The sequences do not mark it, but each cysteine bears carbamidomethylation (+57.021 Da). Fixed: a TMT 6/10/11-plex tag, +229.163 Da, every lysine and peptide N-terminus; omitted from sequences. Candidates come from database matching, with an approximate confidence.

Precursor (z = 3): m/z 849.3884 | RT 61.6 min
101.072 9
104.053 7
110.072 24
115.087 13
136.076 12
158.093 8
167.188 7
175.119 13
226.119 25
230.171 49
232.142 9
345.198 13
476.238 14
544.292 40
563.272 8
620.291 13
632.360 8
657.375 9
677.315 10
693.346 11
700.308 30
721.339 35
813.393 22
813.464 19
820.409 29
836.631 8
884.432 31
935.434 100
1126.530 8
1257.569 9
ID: DMSGTVDPQEMNQAISSMGYR
Probability: 99%
Mods: only the fixed ones | Elemental formula: C101[13C]4H169N28[15N]O38S3 | Monoisotopic mass: 2545.1450 Da | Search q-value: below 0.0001 | Source protein: Sorcin (sri, F1R4I7) | Protein's organism: Danio rerio | Measured neutral mass: 2545.143 Da
Peak labels:
imm(Q)	101.072
imm(M)	104.053
imm(Y)	136.076
y1-NH3	158.093
y1	175.119
PQ internal	226.119
cleaved tag	230.171
b1	345.198
b2	476.238
b3	563.272
b4	620.291
a5	693.346
y6	700.308
b5	721.339
y7	813.393
b6	820.409
y8	884.432
b7	935.434
y10	1126.530
y11	1257.569

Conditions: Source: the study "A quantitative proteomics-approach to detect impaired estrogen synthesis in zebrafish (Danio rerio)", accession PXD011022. The sample analysed here came from Danio rerio. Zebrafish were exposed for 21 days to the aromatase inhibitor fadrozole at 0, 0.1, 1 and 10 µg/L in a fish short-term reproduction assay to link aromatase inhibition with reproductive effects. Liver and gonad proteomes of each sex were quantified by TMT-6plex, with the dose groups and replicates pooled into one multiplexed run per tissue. Conditions of this sample: material: testis; time: 21 days exposure. Protease: trypsin. The mass spectrometer used for acquisition was Q Exactive.